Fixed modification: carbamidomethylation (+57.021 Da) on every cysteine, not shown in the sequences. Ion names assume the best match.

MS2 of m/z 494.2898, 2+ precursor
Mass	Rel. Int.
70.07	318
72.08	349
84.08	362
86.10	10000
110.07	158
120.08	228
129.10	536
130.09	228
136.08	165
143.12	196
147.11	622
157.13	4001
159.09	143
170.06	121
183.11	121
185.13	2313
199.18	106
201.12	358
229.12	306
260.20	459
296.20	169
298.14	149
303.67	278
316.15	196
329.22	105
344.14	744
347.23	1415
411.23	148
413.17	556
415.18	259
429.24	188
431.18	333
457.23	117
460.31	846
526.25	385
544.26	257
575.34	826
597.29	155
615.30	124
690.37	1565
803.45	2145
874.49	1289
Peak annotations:
147.11 y1 +K
260.20 y2 +L
347.23 y3 +S
460.31 y4 +I
575.34 y5 +D
690.37 y6 +D
803.45 y7 +L
874.49 y8 +A
185.13 b2 +LA
129.10 y1-H2O
130.09 y1-NH3
329.22 y3-H2O
429.24 y8-NH3(2+)
157.13 a2
183.11 int. IS-H2O
201.12 int. IS
229.12 int. LD
298.14 int. DIS-H2O
316.15 int. DIS
344.14 int. LDD
415.18 int. ALDD
431.18 int. DDIS
457.23 int. LDDI
84.08 immonium K-NH3
86.10 immonium L/I
Peptide: LALDDISLK
Confidence: 99%
Theoretical neutral mass: 986.5648 Da | Explained intensity: 88% | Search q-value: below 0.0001 | Residues whose order the peaks leave open: none

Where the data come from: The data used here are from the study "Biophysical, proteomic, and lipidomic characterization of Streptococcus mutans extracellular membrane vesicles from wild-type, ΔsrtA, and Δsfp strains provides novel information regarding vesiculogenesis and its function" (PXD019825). The sample was obtained from Streptococcus mutans serotype C. Conditions of this sample: material: cytoplasmic membrane; medium: Terleckyj defined medium; genotype: wild type. Proteolysis was carried out with trypsin. The spectra were recorded on Q Exactive HF.